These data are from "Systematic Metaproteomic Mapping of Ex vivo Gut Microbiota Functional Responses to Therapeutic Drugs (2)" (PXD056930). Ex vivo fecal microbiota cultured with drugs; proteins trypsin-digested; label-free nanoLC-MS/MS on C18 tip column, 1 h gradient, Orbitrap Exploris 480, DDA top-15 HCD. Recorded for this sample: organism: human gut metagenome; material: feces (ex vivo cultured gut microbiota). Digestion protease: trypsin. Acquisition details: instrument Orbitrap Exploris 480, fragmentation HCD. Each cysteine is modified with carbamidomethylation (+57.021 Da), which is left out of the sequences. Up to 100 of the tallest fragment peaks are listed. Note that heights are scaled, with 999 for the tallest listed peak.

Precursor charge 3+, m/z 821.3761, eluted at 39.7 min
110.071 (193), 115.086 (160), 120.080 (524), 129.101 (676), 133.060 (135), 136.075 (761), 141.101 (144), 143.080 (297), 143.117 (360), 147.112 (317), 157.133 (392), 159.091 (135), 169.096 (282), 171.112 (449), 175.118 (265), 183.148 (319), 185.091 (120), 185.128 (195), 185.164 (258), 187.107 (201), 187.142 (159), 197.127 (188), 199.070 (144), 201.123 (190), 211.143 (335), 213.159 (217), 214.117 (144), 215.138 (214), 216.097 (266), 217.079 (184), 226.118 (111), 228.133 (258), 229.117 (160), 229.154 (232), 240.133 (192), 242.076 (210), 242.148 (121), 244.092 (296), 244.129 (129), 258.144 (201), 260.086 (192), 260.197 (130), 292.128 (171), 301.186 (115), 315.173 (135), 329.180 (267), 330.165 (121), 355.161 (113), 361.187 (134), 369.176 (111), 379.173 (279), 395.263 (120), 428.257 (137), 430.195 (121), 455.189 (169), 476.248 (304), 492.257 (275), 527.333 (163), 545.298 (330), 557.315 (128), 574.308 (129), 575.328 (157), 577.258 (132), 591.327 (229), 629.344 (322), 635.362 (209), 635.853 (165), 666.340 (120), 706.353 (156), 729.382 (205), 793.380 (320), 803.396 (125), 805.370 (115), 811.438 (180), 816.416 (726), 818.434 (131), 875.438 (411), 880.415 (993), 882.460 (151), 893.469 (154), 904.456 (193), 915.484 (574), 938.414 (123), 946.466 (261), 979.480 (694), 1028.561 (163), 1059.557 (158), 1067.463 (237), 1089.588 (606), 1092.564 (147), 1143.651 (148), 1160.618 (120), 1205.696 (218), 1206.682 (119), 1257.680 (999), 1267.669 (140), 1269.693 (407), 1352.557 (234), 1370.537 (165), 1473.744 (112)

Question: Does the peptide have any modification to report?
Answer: Affirmative: oxidation on M22.

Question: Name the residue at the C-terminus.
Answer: R = arginine.

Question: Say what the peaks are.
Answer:
175.118	y1 +R
379.173	y3 +GM[Oxidation]
492.257	y4 +I
591.327	y5 +V
706.353	y6 +D
793.380	y7 +S
880.415	y8 +S
979.480	y9 +V
1092.564	y10 +I
143.080	b2 +AA
214.117	b3 +A
430.195	b5 +SE
1370.537	b13
315.173	y3-CH4SO
428.257	y4-CH4SO
729.382	y7-CH4SO
816.416	y8-CH4SO
915.484	y9-CH4SO
1028.561	y10-CH4SO
115.086	a2
292.128	internal-SFG
455.189	internal-SFGY
120.080	Imm-F
136.075	Imm-Y

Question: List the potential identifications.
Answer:
1. AAASESFGYNEDQIVSSDVIGM[Oxidation]R, 98%

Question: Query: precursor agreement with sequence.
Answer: A theoretical m/z of 821.3762 puts the error at -0.1 ppm.

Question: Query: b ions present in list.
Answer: b2, b3, b5 and b13.